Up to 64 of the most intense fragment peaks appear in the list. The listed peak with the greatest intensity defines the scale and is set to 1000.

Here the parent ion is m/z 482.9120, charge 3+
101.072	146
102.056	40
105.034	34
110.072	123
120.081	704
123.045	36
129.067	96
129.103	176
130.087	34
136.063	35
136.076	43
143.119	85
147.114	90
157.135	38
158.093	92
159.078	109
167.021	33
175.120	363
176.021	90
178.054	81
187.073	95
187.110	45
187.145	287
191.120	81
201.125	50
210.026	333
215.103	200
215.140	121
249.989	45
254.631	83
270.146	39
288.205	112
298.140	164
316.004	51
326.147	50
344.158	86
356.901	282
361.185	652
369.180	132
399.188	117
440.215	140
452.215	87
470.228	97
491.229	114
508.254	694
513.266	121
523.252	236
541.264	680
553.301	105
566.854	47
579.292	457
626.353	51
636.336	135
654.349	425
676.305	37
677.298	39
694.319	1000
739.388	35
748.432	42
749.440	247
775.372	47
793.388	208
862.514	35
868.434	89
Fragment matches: 175.120 is y1; 361.185 is y3; 508.254 is y4; 254.631 is y4(2+); 579.292 is y5; 694.319 is y6; 793.388 is y7; 270.146 is b3; 399.188 is b4; 470.228 is b5; 541.264 is b6; 654.349 is b7; 158.093 is y1-17; 344.158 is y3-17; 491.229 is y4-17; 676.305 is y6-18; 677.298 is y6-17; 775.372 is y7-18; 452.215 is b5-18; 523.252 is b6-18; 636.336 is b7-18; 513.266 is a6; 626.353 is a7; 159.078 is int DA-28; 187.073 is int DA; 187.110 is int VD-28; 215.103 is int VD; 298.140 is int PAE; 369.180 is int PAEA; 440.215 is int PAEAA; 553.301 is int PAEAAI; 102.056 is Imm-E; 120.081 is Imm-F
Match: TPAEAAIVDAFGER
Conf.: 70%
Not ruled out: TPAEAALVDAFGER (25%)
Measured neutral mass: 1445.714 Da

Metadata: Protein cleavage by trypsin. The instrument was Q Exactive.